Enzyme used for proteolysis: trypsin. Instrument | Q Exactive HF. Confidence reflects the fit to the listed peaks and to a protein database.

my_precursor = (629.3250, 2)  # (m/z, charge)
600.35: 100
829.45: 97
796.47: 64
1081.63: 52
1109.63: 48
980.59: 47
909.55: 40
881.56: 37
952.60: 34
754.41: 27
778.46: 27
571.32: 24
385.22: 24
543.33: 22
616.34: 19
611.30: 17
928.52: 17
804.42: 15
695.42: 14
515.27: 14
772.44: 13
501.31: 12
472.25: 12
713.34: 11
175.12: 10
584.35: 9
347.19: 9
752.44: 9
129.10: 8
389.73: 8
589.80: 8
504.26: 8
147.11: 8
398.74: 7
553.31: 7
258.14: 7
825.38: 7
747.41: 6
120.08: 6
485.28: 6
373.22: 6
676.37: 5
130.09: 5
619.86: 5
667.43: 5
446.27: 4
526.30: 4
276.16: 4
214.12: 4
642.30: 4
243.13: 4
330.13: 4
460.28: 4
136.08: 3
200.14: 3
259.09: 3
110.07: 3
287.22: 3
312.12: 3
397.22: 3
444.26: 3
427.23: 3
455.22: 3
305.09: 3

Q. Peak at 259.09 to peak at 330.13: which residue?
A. Observed 71.04, residue mass 71.04, matched to alanine (A).

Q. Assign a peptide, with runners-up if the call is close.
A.
  EEAVGGVDAALAR | 99%

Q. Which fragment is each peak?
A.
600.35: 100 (?)
829.45: 97 (y9+)
796.47: 64 (?)
1081.63: 52 (?)
1109.63: 48 (?)
980.59: 47 (?)
909.55: 40 (?)
881.56: 37 (?)
952.60: 34 (?)
754.41: 27 (y8-H2O+)
778.46: 27 (?)
571.32: 24 (?)
385.22: 24 (?)
543.33: 22 (?)
616.34: 19 (y6+)
611.30: 17 (?)
928.52: 17 (y10+)
804.42: 15 (?)
695.42: 14 (?)
515.27: 14 (?)
772.44: 13 (y8+)
501.31: 12 (y5+)
472.25: 12 (?)
713.34: 11 (?)
175.12: 10 (y1+)
584.35: 9 (?)
347.19: 9 (?)
752.44: 9 (?)
129.10: 8 (?)
389.73: 8 (?)
589.80: 8 (?)
504.26: 8 (?)
147.11: 8 (?)
398.74: 7 (?)
553.31: 7 (?)
258.14: 7 (?)
825.38: 7 (?)
747.41: 6 (?)
120.08: 6 (?)
485.28: 6 (?)
373.22: 6 (?)
676.37: 5 (?)
130.09: 5 (?)
619.86: 5 (?)
667.43: 5 (?)
446.27: 4 (?)
526.30: 4 (?)
276.16: 4 (?)
214.12: 4 (int. VGG)
642.30: 4 (b7+)
243.13: 4 (?)
330.13: 4 (b3+)
460.28: 4 (?)
136.08: 3 (?)
200.14: 3 (?)
259.09: 3 (b2+)
110.07: 3 (?)
287.22: 3 (?)
312.12: 3 (b3-H2O+)
397.22: 3 (?)
444.26: 3 (?)
427.23: 3 (?)
455.22: 3 (?)
305.09: 3 (?)
Apparently also in the isolation window: RLNTPLTLAEK (2+), giving 147.11 y1+, 276.16 y2+, 347.19 y3+, 460.28 y4+, 485.28 b4+, 695.42 b6+, 796.47 b7+, 909.55 b8+, 980.59 b9+, 1109.63 b10+